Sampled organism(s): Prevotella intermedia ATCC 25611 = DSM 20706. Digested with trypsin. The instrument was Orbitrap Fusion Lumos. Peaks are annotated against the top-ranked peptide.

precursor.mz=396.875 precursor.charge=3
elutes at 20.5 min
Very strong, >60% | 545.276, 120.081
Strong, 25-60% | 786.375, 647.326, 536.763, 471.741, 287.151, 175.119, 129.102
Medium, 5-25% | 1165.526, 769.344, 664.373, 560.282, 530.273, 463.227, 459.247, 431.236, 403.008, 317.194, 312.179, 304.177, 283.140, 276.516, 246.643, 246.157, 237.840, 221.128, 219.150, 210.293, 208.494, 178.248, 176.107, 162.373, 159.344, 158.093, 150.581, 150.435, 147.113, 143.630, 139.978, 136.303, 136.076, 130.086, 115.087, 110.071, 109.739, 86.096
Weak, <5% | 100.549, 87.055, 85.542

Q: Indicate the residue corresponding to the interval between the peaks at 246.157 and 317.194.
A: With a residue mass of 71.037, alanine (A) matches the gap of 71.037.

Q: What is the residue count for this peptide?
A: The peptide has 10 residues.

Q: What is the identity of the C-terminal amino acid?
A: That is arginine (R).

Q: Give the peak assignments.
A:
- Imm-N, 87.06
- Imm-F, 120.08
- y1-NH3, 158.09
- y1, 175.12
- a2, 219.15
- y2, 246.16
- int. FR, 304.18
- y3, 317.19
- y4, 431.24
- b8-H2O 2+, 463.23
- y8 2+, 471.74
- int. FRPE, 530.27
- y9-NH3 2+, 536.76
- y9 2+, 545.28
- y5, 560.28
- y7-NH3, 769.34
- y7, 786.38

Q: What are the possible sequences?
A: VFRPEENAAR (prob. 0.99)